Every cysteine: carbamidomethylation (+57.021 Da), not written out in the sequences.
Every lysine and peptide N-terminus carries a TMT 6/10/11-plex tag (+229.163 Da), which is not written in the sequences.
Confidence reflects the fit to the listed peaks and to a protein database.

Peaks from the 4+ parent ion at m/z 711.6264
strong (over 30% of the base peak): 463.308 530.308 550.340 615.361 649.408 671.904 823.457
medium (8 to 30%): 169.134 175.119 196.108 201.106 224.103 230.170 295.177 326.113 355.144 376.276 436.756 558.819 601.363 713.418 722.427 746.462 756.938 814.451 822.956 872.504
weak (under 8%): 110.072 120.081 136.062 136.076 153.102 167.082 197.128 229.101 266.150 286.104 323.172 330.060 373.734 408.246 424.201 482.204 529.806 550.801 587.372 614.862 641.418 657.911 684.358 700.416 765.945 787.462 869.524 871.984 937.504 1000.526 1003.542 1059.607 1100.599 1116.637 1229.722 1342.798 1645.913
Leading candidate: EKEVDGLLTSDPMGS[Phospho]PVSSK (98%)
Modified residues: phosphorylation on S15
Elemental formula: C111[13C]12H207N25[15N]3O43PS
Bonds covered: 14 of 19
Measured neutral mass: 2842.476 Da
Fragment ions: y1 +K (376.28) | y2 +S (463.31) | y3 +S (550.34) | y4 +V (649.41) | y5 +P (746.46) | y5(2+) (373.73) | b5 (1059.61) | b5(2+) (530.31) | b6 +G (1116.64) | b6(2+) (558.82) | b7 +L (1229.72) | b7(2+) (615.36) | b8 +L (1342.80) | b8(2+) (671.90) | b9(2+) +T (722.43) | b10(2+) +S (765.95) | b11 +D (1645.91) | b11(2+) (823.46) | b12(2+) +P (871.98) | b13(2+) +M (937.50) | y6-H3PO4(2+) (408.25) | y7-H3PO4 (872.50) | y7-H3PO4(2+) (436.76) | y8-H3PO4 (1003.54) | y9-H3PO4 (1100.60) | y9-H3PO4(2+) (550.80) | b9-H2O(2+) (713.42) | b10-H2O(2+) (756.94) | b11-H2O(2+) (814.45) | b15-H3PO4(2+) (1000.53) | int. PV-CO (169.13) | int. PV (197.13) | int. PM-CO (201.11) | int. PM (229.10) | whole tag (230.17)

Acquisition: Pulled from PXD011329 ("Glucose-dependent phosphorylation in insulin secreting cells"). Biological source: Rattus norvegicus. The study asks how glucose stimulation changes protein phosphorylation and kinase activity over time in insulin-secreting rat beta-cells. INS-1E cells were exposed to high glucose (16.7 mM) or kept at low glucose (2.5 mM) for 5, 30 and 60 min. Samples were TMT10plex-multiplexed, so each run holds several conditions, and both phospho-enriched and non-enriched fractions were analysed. Experimental condition: strain: INS-1E; material: cell lysate; medium: Krebs-Ringer bicarbonate HEPES buffer; extract: TiO2 phosphopeptide-enriched; multiplexed conditions: high glucose 16.7 mM and low glucose 2.5 mM at 5, 30 and 60 min. The protease used was trypsin. Acquisition was done on LTQ Orbitrap Elite.